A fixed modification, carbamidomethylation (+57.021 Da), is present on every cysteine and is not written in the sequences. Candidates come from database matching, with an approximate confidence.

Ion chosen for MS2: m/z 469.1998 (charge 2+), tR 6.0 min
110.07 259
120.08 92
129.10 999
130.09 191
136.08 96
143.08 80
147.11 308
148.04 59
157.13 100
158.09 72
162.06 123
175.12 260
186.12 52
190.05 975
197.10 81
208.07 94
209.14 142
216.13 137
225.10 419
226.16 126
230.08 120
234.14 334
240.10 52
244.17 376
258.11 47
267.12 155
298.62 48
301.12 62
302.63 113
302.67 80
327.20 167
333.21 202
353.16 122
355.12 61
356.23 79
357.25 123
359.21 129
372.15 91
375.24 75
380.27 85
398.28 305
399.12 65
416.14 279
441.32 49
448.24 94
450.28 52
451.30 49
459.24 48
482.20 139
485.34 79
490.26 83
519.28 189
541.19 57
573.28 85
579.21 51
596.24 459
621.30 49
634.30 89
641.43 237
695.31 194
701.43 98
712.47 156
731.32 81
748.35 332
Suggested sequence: [Acetyl]-M[Oxidation]NDADVSK
How sure: 0.99
Mods: acetylation on the N-terminus and oxidation on M1 | Chemical formula: C36H60N10O17S | Calculated monoisotopic mass: 936.3859 Da | Precursor error: -0.9 ppm | Backbone bonds with an ion: 7 of 7 | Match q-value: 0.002 | Precursor neutral mass: 936.385 Da
Peak annotations:
y1 147.11
y2 234.14
y3 333.21
y4 448.24
y5 519.28
y6 634.30
y7 748.35
b1 190.05
y1-18 129.10
y1-17 130.09
y2-18 216.13
y7-17 731.32
b2-64 240.10
b3-64 355.12
b5-64 541.19
a1 162.06
NDA internal 301.12
NDAD internal 416.14

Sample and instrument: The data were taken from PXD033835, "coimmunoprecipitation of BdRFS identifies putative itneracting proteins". Biological source: Brachypodium distachyon. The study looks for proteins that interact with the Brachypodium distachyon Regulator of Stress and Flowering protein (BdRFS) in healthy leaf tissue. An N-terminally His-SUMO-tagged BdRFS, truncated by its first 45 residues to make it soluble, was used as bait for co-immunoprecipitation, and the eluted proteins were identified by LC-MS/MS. Sample conditions: material: leaf; health: healthy; extract: co-immunoprecipitation eluate, in-gel trypsin digest. Protein cleavage by trypsin. MS/MS on Q Exactive HF, fragmentation by HCD.